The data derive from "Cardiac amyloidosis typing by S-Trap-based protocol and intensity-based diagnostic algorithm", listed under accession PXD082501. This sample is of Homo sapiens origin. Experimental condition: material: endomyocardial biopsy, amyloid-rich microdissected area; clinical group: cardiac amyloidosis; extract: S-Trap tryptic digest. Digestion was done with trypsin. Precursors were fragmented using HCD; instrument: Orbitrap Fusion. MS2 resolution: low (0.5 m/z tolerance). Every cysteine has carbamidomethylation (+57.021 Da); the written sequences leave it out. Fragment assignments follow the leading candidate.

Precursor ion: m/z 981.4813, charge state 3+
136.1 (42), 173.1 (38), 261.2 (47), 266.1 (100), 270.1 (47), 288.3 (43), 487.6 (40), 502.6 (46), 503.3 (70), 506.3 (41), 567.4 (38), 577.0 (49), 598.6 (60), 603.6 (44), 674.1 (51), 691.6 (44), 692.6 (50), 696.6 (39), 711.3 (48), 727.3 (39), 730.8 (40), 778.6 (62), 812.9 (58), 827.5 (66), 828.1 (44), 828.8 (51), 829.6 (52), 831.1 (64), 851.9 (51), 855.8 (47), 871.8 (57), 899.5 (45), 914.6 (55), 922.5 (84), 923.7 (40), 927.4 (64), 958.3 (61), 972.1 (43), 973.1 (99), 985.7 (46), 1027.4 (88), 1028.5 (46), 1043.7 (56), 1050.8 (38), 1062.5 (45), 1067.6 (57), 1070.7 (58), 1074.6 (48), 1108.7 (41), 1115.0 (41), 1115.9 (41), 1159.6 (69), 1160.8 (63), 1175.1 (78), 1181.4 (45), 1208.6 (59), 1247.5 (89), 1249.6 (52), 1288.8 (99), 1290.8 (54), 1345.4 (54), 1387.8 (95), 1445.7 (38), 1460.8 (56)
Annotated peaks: 288.3 [y2], 503.3 [y5], 914.6 [y9], 1074.6 [y10], 1288.8 [y12], 1387.8 [y13], 1050.8 [y19 2+], 1290.8 [y22 2+], 266.1 [b3], 778.6 [b13 2+], 828.1 [b14 2+], 136.1 [imm(Y)]
Peptide candidates:
#1 AGHPFM(+15.99)WNQHLGYVLTCPSNLGTGLR: high, 98%
Mods: oxidation on M6
Monoisotopic mass: 2941.4116 Da
Bond coverage: 9 of 25
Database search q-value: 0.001
Protein's organism: Homo sapiens
Precursor neutral mass: 2941.422 Da
Residues whose order the peaks leave open: A1-H3, F5-W7, N8-Y13, L15-T16, P18-L21, G22-G24, L25-R26